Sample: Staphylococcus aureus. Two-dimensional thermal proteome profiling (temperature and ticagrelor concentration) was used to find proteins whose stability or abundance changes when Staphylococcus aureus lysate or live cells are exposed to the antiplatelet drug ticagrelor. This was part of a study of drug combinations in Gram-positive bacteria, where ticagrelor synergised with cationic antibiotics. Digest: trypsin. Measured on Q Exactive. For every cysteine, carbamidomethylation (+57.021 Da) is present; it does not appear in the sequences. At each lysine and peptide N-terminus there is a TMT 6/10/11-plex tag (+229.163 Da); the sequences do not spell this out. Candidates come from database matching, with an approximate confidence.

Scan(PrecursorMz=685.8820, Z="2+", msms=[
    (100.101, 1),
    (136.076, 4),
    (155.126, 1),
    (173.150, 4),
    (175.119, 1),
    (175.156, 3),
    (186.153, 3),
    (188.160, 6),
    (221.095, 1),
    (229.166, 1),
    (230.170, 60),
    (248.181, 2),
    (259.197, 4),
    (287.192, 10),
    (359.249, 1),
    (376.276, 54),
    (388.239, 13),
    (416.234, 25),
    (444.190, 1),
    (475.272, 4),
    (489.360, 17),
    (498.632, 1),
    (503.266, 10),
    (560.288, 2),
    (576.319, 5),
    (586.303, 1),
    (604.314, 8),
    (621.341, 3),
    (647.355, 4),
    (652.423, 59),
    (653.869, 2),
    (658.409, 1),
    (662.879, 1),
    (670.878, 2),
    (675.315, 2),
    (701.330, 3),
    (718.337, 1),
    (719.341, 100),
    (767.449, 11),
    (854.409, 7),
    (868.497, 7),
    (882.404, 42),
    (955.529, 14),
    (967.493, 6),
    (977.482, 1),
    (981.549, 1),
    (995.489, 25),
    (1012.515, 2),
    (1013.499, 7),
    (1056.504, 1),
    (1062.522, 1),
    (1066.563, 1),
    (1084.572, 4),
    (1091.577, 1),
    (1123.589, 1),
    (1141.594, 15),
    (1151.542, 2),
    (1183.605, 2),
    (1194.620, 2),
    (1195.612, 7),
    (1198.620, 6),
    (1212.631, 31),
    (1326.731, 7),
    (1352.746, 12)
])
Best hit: GESTDYIK (high, 99%)
Calculated monoisotopic mass: 1369.7495 Da
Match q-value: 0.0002
Neutral mass: 1369.749 Da
Marked peaks:
* 376.276 = y1
* 489.360 = y2
* 652.423 = y3
* 767.449 = y4
* 868.497 = y5
* 955.529 = y6
* 1084.572 = y7
* 287.192 = b1
* 416.234 = b2
* 503.266 = b3
* 604.314 = b4
* 719.341 = b5
* 882.404 = b6
* 995.489 = b7
* 359.249 = y1-NH3
* 1066.563 = y7-H2O
* 586.303 = b4-H2O
* 701.330 = b5-H2O
* 977.482 = b7-H2O
* 259.197 = a1
* 388.239 = a2
* 475.272 = a3
* 576.319 = a4
* 854.409 = a6
* 967.493 = a7
* 136.076 = imm. Y
* 230.170 = whole tag